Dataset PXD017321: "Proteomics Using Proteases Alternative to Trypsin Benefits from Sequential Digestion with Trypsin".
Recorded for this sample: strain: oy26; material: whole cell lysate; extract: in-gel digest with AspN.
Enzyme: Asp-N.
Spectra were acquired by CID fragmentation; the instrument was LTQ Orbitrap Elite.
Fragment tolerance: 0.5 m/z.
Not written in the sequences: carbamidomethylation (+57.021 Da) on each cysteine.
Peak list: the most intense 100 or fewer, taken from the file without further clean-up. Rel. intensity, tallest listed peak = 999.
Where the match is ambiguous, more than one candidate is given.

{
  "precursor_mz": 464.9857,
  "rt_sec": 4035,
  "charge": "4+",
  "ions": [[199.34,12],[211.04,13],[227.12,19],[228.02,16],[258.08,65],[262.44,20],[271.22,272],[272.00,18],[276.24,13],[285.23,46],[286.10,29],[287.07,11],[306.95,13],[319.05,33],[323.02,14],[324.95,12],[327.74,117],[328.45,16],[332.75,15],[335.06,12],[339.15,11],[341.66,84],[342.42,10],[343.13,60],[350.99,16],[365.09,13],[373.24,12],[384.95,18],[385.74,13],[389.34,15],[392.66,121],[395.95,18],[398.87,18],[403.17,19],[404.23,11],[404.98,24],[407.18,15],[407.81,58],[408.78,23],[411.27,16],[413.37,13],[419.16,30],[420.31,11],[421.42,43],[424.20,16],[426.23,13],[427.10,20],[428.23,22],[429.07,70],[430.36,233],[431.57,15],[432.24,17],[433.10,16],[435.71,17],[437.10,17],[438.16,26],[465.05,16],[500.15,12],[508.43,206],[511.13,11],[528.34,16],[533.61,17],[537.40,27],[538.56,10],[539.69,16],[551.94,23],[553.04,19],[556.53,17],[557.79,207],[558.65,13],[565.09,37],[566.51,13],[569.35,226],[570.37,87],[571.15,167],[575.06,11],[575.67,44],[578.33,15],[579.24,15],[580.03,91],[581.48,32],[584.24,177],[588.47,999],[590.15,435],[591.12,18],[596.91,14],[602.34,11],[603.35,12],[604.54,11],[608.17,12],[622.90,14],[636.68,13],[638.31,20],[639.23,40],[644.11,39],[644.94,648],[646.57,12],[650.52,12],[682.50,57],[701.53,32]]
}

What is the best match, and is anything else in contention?
DARLLLCNMTHRGATGA [99%]

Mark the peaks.
319.05  y4
341.66  b6(2+)
343.13  b3
392.66  y11(3+)
430.36  y12(3+)
438.16  b4-18
508.43  y10(2+)
557.79  y15(3+)
569.35  b5
570.37  b5+i
571.15  b15(3+)
588.47  y11(2+)
590.15  b16(3+)
644.94  y12(2+)
682.50  b6
701.53  y13(2+)

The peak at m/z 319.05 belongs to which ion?
The peak at m/z 319.05 is y4: the last 4 residues (ATGA), charge 1+.